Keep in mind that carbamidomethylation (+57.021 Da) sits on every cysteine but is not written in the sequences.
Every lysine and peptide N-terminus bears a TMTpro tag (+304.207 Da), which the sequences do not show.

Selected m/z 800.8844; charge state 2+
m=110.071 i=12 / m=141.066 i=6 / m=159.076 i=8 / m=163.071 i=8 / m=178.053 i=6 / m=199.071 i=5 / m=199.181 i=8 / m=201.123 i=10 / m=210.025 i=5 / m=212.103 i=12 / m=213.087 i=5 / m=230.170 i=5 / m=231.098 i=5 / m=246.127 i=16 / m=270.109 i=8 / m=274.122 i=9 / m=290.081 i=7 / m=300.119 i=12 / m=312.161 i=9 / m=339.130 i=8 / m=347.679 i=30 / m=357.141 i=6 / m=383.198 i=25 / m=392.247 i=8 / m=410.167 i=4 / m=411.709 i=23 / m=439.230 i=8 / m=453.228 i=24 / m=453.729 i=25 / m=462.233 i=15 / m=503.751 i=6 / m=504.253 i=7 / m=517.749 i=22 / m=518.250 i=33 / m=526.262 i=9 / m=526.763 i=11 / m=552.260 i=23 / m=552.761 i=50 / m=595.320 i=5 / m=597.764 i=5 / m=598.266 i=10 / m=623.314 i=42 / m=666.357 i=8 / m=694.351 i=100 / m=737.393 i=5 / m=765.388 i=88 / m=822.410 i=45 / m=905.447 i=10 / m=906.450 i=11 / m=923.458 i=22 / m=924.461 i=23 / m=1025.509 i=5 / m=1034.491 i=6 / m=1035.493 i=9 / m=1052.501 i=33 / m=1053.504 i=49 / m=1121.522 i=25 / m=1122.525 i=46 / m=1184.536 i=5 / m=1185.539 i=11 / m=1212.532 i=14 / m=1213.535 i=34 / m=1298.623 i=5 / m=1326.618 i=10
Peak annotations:
m/z 694.351: b4
m/z 765.388: b5
m/z 822.410: b6
m/z 623.314: b3
m/z 1052.501: b8
m/z 924.461: b7 13C
m/z 923.458: b7
m/z 1212.532: b9
m/z 905.447: b7-H2O
m/z 163.071: y2
m/z 666.357: a4
m/z 392.247: b1
m/z 1034.491: b8-H2O
m/z 595.320: a3
m/z 1184.536: a9
m/z 737.393: a5
Plausible peptides:
1. SCAAAGTECLISG	secure
Modified residues: only the fixed ones; Formula: C58[13C]7H110N16[15N]2O24S2; Monoisotopic mass: 1599.7557 Da; Backbone bonds with an ion: 9 of 12; Protein match: Trypsin (P00761); Residues: 116-128; Measured neutral mass: 1599.754 Da; Peptide ends: one end was not made by the enzyme

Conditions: Organisms in this study: Acyrthosiphon pisum and Mus musculus. Proteins were digested with trypsin. The fragmentation method was HCD.